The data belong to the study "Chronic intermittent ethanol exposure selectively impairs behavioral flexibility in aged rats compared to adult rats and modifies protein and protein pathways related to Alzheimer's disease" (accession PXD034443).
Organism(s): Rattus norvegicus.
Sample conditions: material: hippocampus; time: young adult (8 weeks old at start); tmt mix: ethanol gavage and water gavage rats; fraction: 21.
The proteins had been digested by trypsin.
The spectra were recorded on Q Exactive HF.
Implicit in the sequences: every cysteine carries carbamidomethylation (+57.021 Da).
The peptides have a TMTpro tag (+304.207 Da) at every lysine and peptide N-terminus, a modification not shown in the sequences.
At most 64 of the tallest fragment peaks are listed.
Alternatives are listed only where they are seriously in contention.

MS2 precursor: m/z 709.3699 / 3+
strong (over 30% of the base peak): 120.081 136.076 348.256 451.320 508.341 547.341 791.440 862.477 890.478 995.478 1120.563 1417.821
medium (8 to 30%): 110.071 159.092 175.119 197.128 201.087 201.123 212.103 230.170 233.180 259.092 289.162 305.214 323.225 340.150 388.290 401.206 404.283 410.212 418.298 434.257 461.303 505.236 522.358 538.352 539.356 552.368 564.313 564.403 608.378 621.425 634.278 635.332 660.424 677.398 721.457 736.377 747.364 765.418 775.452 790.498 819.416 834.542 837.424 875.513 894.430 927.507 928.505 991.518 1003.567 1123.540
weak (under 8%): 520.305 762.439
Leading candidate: ELLDDLQTFLESENR - very strong, 99%
PTMs: only the fixed ones
Formula: C86[13C]7H149N21[15N]2O33
Monoisotopic mass: 2125.0864 Da
Explained intensity: 33%
Cleavages seen: 13 of 14
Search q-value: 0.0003
Protein match: tRNA pseudouridine(55) synthase (Pus10, A0A0G2K0U8)
Protein positions: 43-57
Taxon: Rattus norvegicus
Neutral mass: 2125.088 Da
Order taken from the database: S12-E13
Annotation:
- imm. F, 120.081
- y1, 175.119
- y2, 289.162
- cleaved tag, 305.214
- b1, 434.257
- y4, 505.236
- b2, 547.341
- y5, 634.278
- b3, 660.424
- y6, 747.364
- b4, 775.452
- b5, 890.478
- y7, 894.430
- y8, 995.478
- b6, 1003.567
- y9, 1123.540